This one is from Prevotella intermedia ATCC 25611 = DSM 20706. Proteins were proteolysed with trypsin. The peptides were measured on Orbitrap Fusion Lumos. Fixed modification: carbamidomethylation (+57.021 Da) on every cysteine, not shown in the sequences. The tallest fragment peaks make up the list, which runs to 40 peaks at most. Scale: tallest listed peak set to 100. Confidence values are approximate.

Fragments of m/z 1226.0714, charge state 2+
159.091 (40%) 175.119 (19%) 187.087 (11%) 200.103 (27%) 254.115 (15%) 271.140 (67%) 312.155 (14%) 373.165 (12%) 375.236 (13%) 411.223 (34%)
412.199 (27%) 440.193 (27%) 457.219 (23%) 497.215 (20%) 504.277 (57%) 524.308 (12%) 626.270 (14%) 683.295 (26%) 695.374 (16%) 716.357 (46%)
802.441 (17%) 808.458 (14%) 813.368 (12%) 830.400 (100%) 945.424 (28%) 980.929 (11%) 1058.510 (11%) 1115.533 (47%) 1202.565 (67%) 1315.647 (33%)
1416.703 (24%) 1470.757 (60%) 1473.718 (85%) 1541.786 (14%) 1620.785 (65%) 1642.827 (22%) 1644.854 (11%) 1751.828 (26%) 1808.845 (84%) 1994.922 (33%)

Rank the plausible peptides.
QAAWWGMFGTLSGLDNPDELSR (0.99)

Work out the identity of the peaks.
- 159.091: W immonium
- 175.119: y1
- 200.103: b2
- 254.115: b3-NH3
- 271.140: b3
- 373.165: WW internal
- 375.236: y3
- 440.193: b4-NH3
- 457.219: b4
- 504.277: y4
- 626.270: b5-NH3
- 683.295: b6-NH3
- 716.357: y6
- 813.368: y7-NH3
- 830.400: y7
- 945.424: y8
- 1058.510: y9
- 1115.533: y10
- 1202.565: y11
- 1315.647: y12
- 1416.703: y13
- 1473.718: y14
- 1620.785: y15
- 1751.828: y16
- 1808.845: y17
- 1994.922: y18

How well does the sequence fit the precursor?
The deviation from the calculated m/z of 1226.0735 is -1.7 ppm.

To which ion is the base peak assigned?
The peak at m/z 830.400 is the ion y7, which here means the last 7 residues (NPDELSR), charge 1+.

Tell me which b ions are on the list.
b2, b3 and b4.

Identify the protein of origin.
Uncharacterized protein (CTM62_02225, A0A2D3L512), residues 198 to 219; the same sequence is also encoded elsewhere (other genes: 8).